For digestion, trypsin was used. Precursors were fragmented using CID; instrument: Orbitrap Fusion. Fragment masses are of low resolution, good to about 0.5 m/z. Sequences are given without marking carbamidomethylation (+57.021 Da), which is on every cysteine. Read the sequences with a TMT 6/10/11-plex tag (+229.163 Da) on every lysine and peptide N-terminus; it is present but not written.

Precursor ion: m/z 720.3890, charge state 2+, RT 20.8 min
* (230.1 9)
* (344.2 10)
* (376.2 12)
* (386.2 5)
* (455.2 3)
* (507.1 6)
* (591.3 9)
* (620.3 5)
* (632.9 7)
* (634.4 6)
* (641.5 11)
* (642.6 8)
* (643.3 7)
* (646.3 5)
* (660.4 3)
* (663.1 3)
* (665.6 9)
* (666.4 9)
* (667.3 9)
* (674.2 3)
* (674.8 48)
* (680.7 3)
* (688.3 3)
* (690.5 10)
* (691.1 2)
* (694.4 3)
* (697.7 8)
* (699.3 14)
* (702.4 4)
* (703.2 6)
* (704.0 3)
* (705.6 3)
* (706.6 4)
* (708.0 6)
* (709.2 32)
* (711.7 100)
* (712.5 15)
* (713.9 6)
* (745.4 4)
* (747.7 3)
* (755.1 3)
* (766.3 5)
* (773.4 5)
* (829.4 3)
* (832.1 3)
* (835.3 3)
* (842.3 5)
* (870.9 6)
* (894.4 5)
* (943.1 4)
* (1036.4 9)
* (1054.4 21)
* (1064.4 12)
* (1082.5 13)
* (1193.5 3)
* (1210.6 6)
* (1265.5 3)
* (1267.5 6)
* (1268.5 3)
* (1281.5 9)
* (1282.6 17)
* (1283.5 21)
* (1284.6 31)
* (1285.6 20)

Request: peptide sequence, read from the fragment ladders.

The precursor is at m/z 720.3890, its charge is 2+, and its neutral mass is 1438.763 Da.

Beginning at water plus a proton (19.018), read the y ions from the C-terminus:
y1 376.2: +357.2 = K(+229.16)
y2 507.1: +130.9 = M
y4 766.3: +259.2 = a gap, perhaps C(+57.02) + V, or M + Q
y5 894.4: +128.1 = Q
y6 1054.4: +160.0 = C(+57.02)
From: last y ion; to: whole peptide (MH+); difference: 385.4 = R with the terminal +229.16

b ions: N-terminus first, starting mass one proton (1.007):
b1 386.2: +385.2 = R with the terminal +229.16
b3 674.2: +288.0 = a gap, perhaps C(+57.02) + Q
b4 773.4: +99.2 = V
b6 1064.4: +291.0 = a gap, perhaps C(+57.02) + M, or Q + Y
Whole peptide (MH+, less water) minus the last b ion: 357.4 = K(+229.16)

Given the precursor mass, the b ion at 773.4 and the y ion at 507.1 break bonds that are 160.3 apart: C(+57.02)

Record: peptide RCQVCMK, matched; mass 1438.761 Da, calculated.

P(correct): 99%
Peaks accounted for:
  376.2 y1
  507.1 y2
  766.3 y4
  894.4 y5
  1054.4 y6
  386.2 b1
  674.2 b3
  773.4 b4
  1064.4 b6
  646.3 a3
  745.4 a4
  1036.4 a6 or y6-H2O
  711.7 precursor-H2O^2